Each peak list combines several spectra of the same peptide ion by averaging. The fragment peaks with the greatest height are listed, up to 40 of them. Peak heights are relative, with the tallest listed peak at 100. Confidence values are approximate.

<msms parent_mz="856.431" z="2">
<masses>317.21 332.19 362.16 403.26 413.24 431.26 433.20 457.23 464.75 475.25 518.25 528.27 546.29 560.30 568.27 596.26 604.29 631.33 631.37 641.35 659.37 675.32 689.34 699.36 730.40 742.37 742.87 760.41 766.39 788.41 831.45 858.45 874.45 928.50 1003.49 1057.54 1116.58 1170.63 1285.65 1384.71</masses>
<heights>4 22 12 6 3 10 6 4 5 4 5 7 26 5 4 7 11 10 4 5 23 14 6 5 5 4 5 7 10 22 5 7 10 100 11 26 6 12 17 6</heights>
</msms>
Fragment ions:
317.21 → y3+
659.37 → y6+
874.45 → y8+
1003.49 → y9+
1116.58 → y10+
742.37 → y13++
433.20 → b4+
596.26 → b5+
568.27 → a5+
742.87 → y13++ isotope
Assignment: DIFGYIESQQDVLGK
Chance of being right: 99%
PTMs: none; Chemical formula: C77H118N18O26; Theoretical neutral mass: 1710.8465 Da; Bonds covered: 7 of 14

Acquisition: Biological source: Zea mays. Fragmentation mode: CID.